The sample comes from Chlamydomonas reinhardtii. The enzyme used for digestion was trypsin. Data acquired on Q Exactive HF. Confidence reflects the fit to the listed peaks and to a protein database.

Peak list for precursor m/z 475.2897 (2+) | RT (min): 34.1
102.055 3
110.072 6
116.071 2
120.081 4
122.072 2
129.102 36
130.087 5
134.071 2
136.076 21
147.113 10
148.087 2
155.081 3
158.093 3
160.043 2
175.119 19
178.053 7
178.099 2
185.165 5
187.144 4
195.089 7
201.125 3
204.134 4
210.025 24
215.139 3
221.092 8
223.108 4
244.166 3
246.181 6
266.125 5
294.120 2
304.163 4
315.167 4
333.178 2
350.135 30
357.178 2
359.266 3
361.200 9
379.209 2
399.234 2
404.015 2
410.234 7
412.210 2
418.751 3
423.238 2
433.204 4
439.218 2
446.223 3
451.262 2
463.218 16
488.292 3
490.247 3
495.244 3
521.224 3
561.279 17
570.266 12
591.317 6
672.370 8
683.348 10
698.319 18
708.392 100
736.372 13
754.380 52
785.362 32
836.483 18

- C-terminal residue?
  Lysine, symbol K.

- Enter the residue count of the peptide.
  8 residues in total.

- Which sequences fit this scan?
  LKGYEIVK 95%

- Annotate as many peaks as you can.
  147.113 is y1+ +K, 246.181 is y2+ +V, 359.266 is y3+ +I, 708.392 is y6+ +GYE, 836.483 is y7+ +K, 418.751 is y7++, 591.317 is b5+, 129.102 is y1-H2O+, 130.087 is y1-NH3+, 410.234 is y7-NH3++, 350.135 is internal GYE, 463.218 is internal GYEI, 102.055 is imm E, 136.076 is imm Y